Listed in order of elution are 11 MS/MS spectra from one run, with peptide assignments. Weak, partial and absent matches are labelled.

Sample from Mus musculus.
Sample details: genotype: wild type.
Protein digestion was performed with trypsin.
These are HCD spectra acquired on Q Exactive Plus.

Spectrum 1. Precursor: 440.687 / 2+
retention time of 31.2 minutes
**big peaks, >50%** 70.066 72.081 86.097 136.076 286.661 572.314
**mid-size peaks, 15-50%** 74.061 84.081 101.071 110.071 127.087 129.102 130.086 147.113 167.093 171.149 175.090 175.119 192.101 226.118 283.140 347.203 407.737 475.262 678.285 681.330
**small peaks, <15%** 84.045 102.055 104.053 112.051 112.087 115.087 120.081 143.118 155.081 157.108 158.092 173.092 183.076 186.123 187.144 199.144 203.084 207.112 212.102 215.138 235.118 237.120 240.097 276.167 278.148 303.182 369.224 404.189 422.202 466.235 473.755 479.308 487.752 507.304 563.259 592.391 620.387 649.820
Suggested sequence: AMDMEQR (fair)
Matched peaks: y1 175.12 | a2 175.09 | y5 678.29 | imm(Q) 101.07 | imm(E-H2O) 84.05 | imm(E) 102.06 | y4 563.26 | imm(M) 104.05 | y1-H2O 157.11 | imm(R-NH3) 112.09 | y1-NH3 158.09 | b2 203.08

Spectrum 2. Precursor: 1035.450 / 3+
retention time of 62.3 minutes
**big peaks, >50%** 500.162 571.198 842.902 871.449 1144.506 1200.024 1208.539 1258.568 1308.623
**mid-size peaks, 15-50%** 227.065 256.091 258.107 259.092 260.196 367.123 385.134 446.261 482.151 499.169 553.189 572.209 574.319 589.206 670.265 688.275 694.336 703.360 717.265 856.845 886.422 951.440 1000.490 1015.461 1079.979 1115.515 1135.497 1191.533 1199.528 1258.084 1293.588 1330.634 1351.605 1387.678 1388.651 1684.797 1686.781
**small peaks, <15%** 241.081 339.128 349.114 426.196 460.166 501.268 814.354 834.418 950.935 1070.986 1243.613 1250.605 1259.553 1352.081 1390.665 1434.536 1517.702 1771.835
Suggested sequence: EN[Deamidated]GTDAVQEEEESPAEGSKDEPAEQGELK via the M+1 peak (good)
Modifications: deamidation on N2
Theoretical neutral mass: 3102.3273 Da
Organism: Mus musculus
Matched peaks: y22-NH3²⁺ 1200.02 | y8 871.45 | b6-H2O 571.20 | b5-H2O 500.16 | y16²⁺ 842.90 | y22²⁺ 1208.54 | y21²⁺ 1144.51 | y17²⁺ 886.42 | y16 1684.80 | y13 1387.68 | y23²⁺ 1258.08 | y20²⁺ 1079.98 | y10 1115.52 | b7-H2O 670.27 | y24²⁺ 1293.59 | y4 446.26 | b6 589.21 | y19²⁺ 1015.46 | y9 1000.49 | y2 260.20 | y21-H2O²⁺ 1135.50 | b4-H2O 385.13 | y5 574.32 | y18²⁺+i 951.44 | y22-H2O²⁺ 1199.53 | b2-H2O 227.07 | internal EE 259.09 | y13²⁺ 694.34 | internal QE 258.11 | y12 1330.63 | y6 703.36 | b7 688.28 | internal EE-H2O 241.08 | y20-H2O²⁺ 1070.99 | y18²⁺ 950.94 | y11 1243.61 | y17 1771.84 | internal PAEQ 426.20

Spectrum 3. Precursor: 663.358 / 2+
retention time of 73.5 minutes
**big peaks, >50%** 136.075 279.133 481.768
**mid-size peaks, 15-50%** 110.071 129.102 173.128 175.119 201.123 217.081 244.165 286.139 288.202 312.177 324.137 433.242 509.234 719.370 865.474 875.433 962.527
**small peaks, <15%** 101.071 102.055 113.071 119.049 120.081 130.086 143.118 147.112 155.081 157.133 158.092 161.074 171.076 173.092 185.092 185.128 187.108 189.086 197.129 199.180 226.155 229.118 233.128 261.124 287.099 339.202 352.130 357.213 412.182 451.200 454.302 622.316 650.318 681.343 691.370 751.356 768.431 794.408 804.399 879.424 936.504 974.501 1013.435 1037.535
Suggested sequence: SLYPPGQEPIPK (firm)
Modifications: none
Theoretical neutral mass: 1324.7027 Da
Matched peaks: imm(Y) 136.08 | y9²⁺ 481.77 | y9 962.53 | y2 244.17 | y8 865.47 | b2 201.12 | a2 173.13 | y1-H2O 129.10 | y8²⁺ 433.24 | internal PPGQE 509.23 | y1 147.11 | y1-NH3 130.09 | y4 454.30 | imm(Q) 101.07 | internal PGQEPI 622.32 | y2-H2O 226.16 | imm(E) 102.06 | internal PGQE 412.18

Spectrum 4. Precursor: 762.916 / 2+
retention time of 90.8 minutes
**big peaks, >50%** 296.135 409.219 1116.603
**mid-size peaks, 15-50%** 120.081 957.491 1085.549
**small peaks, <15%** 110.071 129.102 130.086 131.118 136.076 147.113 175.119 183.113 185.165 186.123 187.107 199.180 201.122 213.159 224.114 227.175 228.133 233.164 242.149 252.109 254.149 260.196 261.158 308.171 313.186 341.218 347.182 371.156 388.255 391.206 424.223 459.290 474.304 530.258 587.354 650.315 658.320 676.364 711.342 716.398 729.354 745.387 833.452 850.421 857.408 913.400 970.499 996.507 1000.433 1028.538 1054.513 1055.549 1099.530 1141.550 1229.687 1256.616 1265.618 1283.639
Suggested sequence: TH[Carbamidomethyl]LPGFVEQAGALK (tentative) / [Carbamidomethyl]-THLPGFVEQAGALK (speculative)
Matched peaks (top candidate): b2 296.14 | y11 1116.60 | b3 409.22 | imm(F) 120.08 | y12 1229.69 | y1-H2O 129.10 | y1 147.11 | internal GAL 242.15 | imm(H) 110.07 | b3-H2O 391.21 | internal AGAL 313.19 | y1-NH3 130.09 | internal PGFVE 530.26 | y2 260.20 | internal H[Carbamidomethyl]L 308.17 | y4 388.26 | y5 459.29 | internal PGFVEQ 658.32 | y7 716.40 | y6 587.35 | b12 1265.62

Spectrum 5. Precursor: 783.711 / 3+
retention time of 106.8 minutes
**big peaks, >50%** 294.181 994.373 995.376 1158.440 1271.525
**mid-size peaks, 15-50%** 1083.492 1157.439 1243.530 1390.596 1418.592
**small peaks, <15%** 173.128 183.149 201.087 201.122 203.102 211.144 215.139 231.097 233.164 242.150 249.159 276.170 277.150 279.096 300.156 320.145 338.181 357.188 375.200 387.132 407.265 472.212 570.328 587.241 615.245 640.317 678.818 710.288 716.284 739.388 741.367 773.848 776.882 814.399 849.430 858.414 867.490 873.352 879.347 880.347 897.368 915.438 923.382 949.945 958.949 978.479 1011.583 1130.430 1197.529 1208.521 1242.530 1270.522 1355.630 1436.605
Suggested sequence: IQFHNVKPEC[Carbamidomethyl]LDAYNSLTEA (good)
Modifications: carbamidomethylation on C10
Theoretical neutral mass: 2348.1107 Da
Organism: Mus musculus
Matched peaks: y2-H2O 201.09 | b6 739.39 | b13²⁺ 776.88 | b14²⁺ 858.41 | b12²⁺ 741.37 | b5 640.32 | b2 242.15 | b15²⁺ 915.44 | b16-H2O²⁺ 949.95 | y3 320.15 | b7 867.49 | b16²⁺ 958.95

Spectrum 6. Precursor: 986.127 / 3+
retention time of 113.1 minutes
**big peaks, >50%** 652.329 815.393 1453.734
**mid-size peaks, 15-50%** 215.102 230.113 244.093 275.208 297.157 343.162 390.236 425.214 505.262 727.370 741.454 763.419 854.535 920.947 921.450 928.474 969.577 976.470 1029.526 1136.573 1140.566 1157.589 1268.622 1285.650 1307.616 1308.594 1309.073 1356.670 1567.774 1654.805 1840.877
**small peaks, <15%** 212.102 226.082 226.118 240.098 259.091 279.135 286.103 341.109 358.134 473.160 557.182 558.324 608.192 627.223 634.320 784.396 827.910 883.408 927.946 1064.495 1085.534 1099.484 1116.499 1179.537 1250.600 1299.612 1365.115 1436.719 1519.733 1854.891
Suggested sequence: VDQNDNTSLQ[Deamidated]WSNPAQQTLYFDDKK (tentative) / VDQNDN[Deamidated]TSLQWSNPAQQTLYFDDKK (speculative) / VDQN[Deamidated]DNTSLQWSNPAQQTLYFDDKK (speculative)
Organism: Mus musculus
Matched peaks (top candidate): y12 1453.73 | y6 815.39 | y5 652.33 | y12²⁺ 727.37 | y8 1029.53 | internal QT 230.11 | y2 275.21 | y7 928.47 | y14 1654.81 | y11 1356.67 | y9 1157.59 | y4 505.26 | y13 1567.77 | internal DQ 244.09 | y9-NH3 1140.57 | internal PAQ 297.16 | y10 1285.65 | y10-NH3 1268.62 | y3 390.24 | y15 1840.88 | y15²⁺+i 921.45 | b2 215.10 | internal PAQQ 425.21 | b3 343.16 | y16-H2O²⁺ 976.47 | y22²⁺ 1307.62 | y15²⁺ 920.95 | y14²⁺ 827.91 | y21²⁺ 1250.60 | y5-H2O 634.32 | y18²⁺ 1085.53 | internal NP 212.10 | b10 1116.50 | y12-NH3 1436.72 | internal DQN 358.13 | internal DQND 473.16 | y13²⁺ 784.40

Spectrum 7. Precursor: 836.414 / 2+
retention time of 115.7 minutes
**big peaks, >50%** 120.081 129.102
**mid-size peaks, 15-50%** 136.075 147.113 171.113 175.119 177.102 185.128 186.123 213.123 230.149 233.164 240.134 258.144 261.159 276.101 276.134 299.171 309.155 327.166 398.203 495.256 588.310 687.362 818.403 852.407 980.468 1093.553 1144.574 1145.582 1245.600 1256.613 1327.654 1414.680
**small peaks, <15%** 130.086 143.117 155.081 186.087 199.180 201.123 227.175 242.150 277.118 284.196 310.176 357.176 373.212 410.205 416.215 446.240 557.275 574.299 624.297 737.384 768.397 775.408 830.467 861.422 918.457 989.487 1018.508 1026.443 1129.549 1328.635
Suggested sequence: [Carbamidomethyl]-VTSAYLQDIENAYK (fair)
Matched peaks: a1 129.10 | b4-H2O 398.20 | imm(Y) 136.08 | b3-H2O 327.17 | b2 258.14 | y12 1414.68 | y9 1093.55 | y10 1256.61 | y7 852.41 | y8 980.47 | y1 147.11 | y11 1327.65 | a2 230.15 | b2-H2O 240.13 | y4 495.26 | y5 624.30 | y1-NH3 130.09 | y6 737.38 | b4 416.22 | y2 310.18 | internal LQD 357.18

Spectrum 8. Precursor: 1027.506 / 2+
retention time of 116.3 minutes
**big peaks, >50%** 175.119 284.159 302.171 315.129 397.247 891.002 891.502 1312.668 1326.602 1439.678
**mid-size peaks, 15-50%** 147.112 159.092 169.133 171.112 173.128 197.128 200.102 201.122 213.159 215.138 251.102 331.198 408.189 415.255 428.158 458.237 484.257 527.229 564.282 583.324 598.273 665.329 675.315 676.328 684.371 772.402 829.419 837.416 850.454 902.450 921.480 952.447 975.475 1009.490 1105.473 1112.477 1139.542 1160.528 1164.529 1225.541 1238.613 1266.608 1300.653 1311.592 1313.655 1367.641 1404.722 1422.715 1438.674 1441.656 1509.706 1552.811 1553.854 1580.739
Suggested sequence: AQN[Deamidated]VSILTLC[Carbamidomethyl]DATTGVC[Carbamidomethyl]TK via the M+1 peak (good)
Modifications: deamidation on N3, carbamidomethylation on C10 and carbamidomethylation on C17
Theoretical neutral mass: 2051.9867 Da
Organism: Mus musculus
Matched peaks: y12 1326.60 | b3 315.13 | y13 1439.68 | y11 1225.54 | y3 408.19 | y10 1112.48 | y6 665.33 | y8 837.42 | b2 200.10 | y1 147.11 | y9 952.45 | y5 564.28

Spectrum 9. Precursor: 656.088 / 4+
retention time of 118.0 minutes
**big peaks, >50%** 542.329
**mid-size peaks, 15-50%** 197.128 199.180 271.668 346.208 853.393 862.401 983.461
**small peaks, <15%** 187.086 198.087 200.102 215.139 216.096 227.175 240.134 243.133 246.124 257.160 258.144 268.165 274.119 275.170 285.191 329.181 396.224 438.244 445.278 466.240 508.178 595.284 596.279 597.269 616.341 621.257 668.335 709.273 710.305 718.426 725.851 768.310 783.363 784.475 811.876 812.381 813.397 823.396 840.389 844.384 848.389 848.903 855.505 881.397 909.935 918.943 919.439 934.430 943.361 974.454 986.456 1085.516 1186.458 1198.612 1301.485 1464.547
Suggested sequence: GSALHEDIYVLHDN[Deamidated]GTLEIPVAQK via the M+1 peak (good)
Modifications: deamidation on N14
Theoretical neutral mass: 2619.3180 Da
Organism: Mus musculus
Matched peaks: y5 542.33 | b16-H2O²⁺ 853.39 | y5²⁺ 271.67 | y3 346.21 | b18²⁺ 983.46 | internal PV 197.13 | b16²⁺ 862.40 | b10 1085.52 | b11 1198.61 | b15²⁺+i 812.38 | internal PVAQ 396.22 | y4 445.28 | b8 823.40 | b9 986.46 | internal PVA 268.17 | b5 466.24 | b15²⁺ 811.88 | y2-NH3 258.14 | b7 710.31 | b17²⁺+i 919.44 | b17-H2O²⁺ 909.94 | b13²⁺ 725.85 | y2 275.17 | b6 595.28 | b14²⁺ 783.36 | internal TL 215.14 | internal AQ 200.10 | internal LE 243.13 | b17²⁺ 918.94 | b3-H2O 198.09 | y2-H2O 257.16 | a5 438.24 | b12²⁺ 668.34 | b18-H2O²⁺ 974.45 | b3 216.10 | b4 329.18

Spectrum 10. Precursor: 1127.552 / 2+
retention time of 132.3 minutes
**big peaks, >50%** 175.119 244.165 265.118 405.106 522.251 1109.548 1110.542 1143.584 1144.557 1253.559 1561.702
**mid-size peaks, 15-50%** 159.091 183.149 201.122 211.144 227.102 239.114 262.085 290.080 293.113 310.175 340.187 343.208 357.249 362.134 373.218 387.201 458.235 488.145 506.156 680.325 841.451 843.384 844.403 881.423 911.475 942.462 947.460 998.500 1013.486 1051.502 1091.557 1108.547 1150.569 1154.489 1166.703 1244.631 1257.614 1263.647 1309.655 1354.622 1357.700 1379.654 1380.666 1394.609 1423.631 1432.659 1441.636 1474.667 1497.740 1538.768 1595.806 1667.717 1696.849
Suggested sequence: ESGANVTGFQLVN[Deamidated]YTDTIPAR (fair)
Matched peaks: y1 175.12 | y15 1696.85 | y9 1051.50 | y14 1595.81 | y3 343.21 | y10 1150.57 | y11 1263.65 | y13 1538.77

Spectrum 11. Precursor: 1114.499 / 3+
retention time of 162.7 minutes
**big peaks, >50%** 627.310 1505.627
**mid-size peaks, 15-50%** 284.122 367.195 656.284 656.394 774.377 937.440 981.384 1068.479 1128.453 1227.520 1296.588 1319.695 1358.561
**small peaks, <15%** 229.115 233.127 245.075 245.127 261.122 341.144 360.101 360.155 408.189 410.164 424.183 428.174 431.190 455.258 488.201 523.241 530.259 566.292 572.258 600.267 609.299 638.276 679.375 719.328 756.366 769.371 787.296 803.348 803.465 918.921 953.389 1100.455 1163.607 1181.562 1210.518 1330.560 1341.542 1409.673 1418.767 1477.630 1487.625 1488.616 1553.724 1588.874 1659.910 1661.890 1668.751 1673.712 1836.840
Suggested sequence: DEDAENLGHFVMFPAN[Deamidated]GSIDLMYFPYYGK (firm)
Modifications: deamidation on N16
Theoretical neutral mass: 3340.4733 Da
Organism: Mus musculus
Matched peaks: y5 627.31 | b13 1505.63 | b12 1358.56 | b11 1227.52 | y6 774.38 | y7 937.44 | y3 367.20 | b10 1128.45 | y10 1296.59 | y8 1068.48 | internal PAN[Deamidated] 284.12 | b9 981.38 | y9 1181.56 | internal PY 261.12 | a13 1477.63 | internal PYY 424.18 | internal PAN[Deamidated]G 341.14 | y16 1836.84 | y4 530.26 | internal PAN[Deamidated]GS 428.17 | internal PY-CO 233.13 | b3 360.10 | y11 1409.67 | y13 1553.72 | a10 1100.46 | internal LMY 408.19 | b13-H2O+i 1488.62 | y14 1668.75 | a9 953.39 | internal FP 245.13 | internal DLM 360.16 | b2 245.08 | a12 1330.56 | internal FPAN[Deamidated] 431.19 | y16²⁺ 918.92 | internal ID 229.12 | b12-NH3 1341.54 | b15 1673.71 | b13-H2O 1487.63